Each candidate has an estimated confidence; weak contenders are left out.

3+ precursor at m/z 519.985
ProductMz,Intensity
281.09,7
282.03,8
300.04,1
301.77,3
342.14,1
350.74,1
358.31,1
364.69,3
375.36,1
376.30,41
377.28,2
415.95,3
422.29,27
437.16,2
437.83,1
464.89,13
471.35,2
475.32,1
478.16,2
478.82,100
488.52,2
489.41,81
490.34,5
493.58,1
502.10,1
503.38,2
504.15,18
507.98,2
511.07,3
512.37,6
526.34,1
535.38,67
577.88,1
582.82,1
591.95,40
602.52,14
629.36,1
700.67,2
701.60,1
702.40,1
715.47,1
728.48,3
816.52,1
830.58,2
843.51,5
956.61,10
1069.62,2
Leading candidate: (+229.16)-HDFVDLIIK(+229.16)
Est. probability: 99%
Mods: a TMT 6/10/11-plex tag on the N-terminus and a TMT 6/10/11-plex tag on K9
Molecular formula: C68[13C]8H122N14[15N]2O18
Calculated monoisotopic mass: 1556.9332 Da
Intensity explained: 85%
Bond coverage: 6 of 8
Taxon: Homo sapiens
Order not fixed by the main ion series: H1-F3
Matched peaks:
y(3)++: 301.77
b(4)++: 364.69
y(1)+: 376.30
y(1)+ iso1: 377.28
y(5)++: 415.95
b(5)++: 422.29
y(6)++: 464.89
b(6)++: 478.82
y(2)+: 489.41
y(2)+ iso1: 490.34
b(7)++: 535.38
b(8)++: 591.95
y(3)+: 602.52
b(4)+: 728.48
y(5)+: 830.58
b(5)+: 843.51
b(6)+: 956.61
b(7)+: 1069.62

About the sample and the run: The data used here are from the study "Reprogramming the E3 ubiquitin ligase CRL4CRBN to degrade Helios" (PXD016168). The sample originates from Homo sapiens. The protein sample was treated with trypsin for digestion. Instrument: Orbitrap Fusion Lumos (fragmentation by CID). The fragment scans are low resolution (about ±0.5 m/z).